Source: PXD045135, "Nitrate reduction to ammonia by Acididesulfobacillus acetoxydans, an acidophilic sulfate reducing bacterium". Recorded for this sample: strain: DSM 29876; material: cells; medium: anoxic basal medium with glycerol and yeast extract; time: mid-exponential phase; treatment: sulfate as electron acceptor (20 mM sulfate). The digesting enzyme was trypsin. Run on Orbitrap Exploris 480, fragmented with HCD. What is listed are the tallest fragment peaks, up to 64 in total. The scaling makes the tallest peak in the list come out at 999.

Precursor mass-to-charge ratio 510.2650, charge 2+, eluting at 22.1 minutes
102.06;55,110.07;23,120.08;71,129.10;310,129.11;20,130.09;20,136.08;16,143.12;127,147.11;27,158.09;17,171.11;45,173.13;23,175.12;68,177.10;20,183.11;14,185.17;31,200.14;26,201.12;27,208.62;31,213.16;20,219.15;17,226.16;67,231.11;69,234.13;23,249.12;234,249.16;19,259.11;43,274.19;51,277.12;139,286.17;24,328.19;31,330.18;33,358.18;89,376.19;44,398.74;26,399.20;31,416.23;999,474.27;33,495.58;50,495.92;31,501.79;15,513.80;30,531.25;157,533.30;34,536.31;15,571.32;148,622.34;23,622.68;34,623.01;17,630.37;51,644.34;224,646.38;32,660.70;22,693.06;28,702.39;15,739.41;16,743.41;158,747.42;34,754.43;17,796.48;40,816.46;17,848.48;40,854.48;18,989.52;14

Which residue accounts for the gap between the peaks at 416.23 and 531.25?
For a gap of 115.02, the match is aspartate (D), with residue mass 115.03.

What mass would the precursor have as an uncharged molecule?
1018.515 Da, found by subtracting 1.00728 from the m/z and multiplying the difference by 2.

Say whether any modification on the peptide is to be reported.
None.

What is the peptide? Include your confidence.
* EFVLDPGSR - 99%

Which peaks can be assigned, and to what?
y4 = 416.23, a2 = 249.12, y6 = 644.34, y7 = 743.41, y5 = 531.25, b2 = 277.12, b3-H2O = 358.18, Imm-F = 120.08, y1 = 175.12, a1 = 102.06, b3 = 376.19, b2-H2O = 259.11, internal VL-CO = 185.17, y4++ = 208.62, y4-NH3 = 399.20, internal VLD = 328.19, internal VL = 213.16, Imm-R = 129.11, y1-NH3 = 158.09